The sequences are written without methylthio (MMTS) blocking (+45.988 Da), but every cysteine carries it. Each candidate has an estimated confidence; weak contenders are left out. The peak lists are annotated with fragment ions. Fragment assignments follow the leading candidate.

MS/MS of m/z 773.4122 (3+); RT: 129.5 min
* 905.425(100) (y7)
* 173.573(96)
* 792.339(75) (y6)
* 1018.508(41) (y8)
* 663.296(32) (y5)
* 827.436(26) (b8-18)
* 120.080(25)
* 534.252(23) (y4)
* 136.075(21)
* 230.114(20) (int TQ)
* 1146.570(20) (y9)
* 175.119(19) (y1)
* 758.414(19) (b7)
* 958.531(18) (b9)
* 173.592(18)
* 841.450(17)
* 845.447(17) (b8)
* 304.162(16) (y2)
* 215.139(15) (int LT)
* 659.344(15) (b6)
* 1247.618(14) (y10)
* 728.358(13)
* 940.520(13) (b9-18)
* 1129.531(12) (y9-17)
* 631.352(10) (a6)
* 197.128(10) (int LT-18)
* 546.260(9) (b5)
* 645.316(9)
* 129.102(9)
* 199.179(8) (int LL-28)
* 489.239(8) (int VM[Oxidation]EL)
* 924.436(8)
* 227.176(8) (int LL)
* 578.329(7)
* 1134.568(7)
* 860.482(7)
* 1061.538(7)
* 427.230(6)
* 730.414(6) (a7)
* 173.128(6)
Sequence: LGVM[Oxidation]ELVSLLTQIIEETEER (99%)
PTMs: oxidation on M4
Elemental formula: C100H172N24O36S
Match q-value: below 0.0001
Measured neutral mass: 2317.215 Da

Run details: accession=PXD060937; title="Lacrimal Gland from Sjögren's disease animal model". Origin (species): Mus musculus. Conditions of this sample: material: lacrimal gland; strain: NOR/LtJ (NOD-derived); health: Sjögren's disease model (dry eye); time: 38 weeks of age; extract: urea lysate, S-Trap tryptic digest. Proteins were digested with trypsin. Acquired on Orbitrap Fusion ETD with HCD.